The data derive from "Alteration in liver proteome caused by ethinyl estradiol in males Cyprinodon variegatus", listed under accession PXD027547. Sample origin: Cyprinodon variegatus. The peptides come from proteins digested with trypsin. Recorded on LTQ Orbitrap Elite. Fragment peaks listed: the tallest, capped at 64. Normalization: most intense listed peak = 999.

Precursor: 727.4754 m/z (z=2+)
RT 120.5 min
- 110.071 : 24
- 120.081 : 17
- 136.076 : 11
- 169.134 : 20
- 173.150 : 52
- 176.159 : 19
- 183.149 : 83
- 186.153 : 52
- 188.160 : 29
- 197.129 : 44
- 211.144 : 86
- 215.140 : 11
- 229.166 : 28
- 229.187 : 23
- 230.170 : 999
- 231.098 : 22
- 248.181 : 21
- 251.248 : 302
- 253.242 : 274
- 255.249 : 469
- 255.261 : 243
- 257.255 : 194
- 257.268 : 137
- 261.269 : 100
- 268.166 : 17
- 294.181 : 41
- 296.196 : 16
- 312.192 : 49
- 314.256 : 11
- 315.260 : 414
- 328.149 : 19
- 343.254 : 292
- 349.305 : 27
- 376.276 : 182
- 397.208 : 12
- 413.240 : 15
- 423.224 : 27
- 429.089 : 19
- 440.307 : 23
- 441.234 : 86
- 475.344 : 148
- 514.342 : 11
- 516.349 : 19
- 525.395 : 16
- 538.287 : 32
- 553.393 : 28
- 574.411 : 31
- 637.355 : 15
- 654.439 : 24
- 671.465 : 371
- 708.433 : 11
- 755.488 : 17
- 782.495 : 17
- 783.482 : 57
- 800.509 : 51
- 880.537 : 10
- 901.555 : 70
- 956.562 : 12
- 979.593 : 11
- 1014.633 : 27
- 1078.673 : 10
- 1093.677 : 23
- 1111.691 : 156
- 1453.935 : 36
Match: [TMT6plex]-IPLTEPVVK[TMT6plex] (confidence 99%)
Mods: a TMT 6/10/11-plex tag on the N-terminus and a TMT 6/10/11-plex tag on K9 | Elemental formula: C63[13C]8H122N12[15N]2O17 | Theoretical neutral mass: 1452.9321 Da | Share of listed intensity explained: 57% | Taxon: Cyprinodon variegatus | Measured neutral mass: 1452.936 Da | Order taken from the database: none
Peak annotations: y1 376.28, y2 475.34, y3 574.41, y4 671.47, y5 800.51, y6 901.56, y7 1014.63, y8 1111.69, b1 343.25, b2 440.31, b3 553.39, b4 654.44, b5 783.48, b6 880.54, b8 1078.67, y5-H2O 782.50, y8-H2O 1093.68, a1 315.26, a3 525.40, a5 755.49, prec 1453.94, int. PLT-H2O 294.18, int. PVV 296.20, int. PLT 312.19, int. TEP 328.15, int. PLTE 441.23, int. PLTEP 538.29, int. PLTEPV 637.36, cleaved tag 230.17